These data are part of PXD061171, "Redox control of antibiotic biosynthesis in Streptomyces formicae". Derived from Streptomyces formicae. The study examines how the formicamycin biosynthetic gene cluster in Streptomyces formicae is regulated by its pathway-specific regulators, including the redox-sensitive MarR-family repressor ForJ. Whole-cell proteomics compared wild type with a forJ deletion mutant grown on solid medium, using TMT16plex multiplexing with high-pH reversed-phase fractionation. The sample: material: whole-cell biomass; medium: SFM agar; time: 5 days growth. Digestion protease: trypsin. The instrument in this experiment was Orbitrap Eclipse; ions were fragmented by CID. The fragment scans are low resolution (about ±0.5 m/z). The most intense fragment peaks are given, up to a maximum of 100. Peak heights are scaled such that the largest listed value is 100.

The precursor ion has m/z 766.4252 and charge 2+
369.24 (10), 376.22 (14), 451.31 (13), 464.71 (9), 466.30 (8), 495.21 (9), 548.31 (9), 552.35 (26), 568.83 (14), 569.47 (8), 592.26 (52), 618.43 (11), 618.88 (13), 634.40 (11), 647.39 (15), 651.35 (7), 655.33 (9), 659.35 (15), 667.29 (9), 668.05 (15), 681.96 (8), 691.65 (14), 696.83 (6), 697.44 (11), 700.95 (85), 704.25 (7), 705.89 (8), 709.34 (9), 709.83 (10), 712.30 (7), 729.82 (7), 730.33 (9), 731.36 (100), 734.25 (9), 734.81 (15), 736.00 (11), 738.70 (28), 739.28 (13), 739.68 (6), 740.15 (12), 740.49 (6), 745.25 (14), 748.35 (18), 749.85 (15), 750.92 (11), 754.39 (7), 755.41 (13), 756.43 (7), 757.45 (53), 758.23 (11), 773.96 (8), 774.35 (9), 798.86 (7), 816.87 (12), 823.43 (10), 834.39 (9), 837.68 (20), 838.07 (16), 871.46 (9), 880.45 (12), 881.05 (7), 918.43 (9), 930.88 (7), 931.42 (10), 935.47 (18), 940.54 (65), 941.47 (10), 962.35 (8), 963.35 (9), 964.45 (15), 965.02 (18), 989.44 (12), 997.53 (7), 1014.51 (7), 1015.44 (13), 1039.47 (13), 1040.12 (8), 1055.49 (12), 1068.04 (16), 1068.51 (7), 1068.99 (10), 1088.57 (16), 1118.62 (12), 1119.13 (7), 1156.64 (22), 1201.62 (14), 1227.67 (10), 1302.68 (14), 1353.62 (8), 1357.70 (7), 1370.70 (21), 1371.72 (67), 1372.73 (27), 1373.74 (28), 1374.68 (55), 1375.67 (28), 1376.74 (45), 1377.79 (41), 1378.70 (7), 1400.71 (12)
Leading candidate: (tmtpro)-ATDYYAVLGVR
Certainty: highly likely
Elemental formula: C64[13C]7H111N15[15N]2O20; Error: -0.5 ppm; Matched intensity: 19%; Backbone bonds with an ion: 9 of 10; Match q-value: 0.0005; Organism: Streptomyces formicae; Neutral mass: 1530.836 Da
Explained peaks:
940.54 → y8
1055.49 → y9
1156.64 → y10
376.22 → b1
592.26 → b3
755.41 → b4
918.43 → b5
989.44 → b6
1088.57 → b7
1201.62 → b8
1357.70 → b10
757.45 → prec-H2O++
756.43 → b4 isotope
941.47 → y8 isotope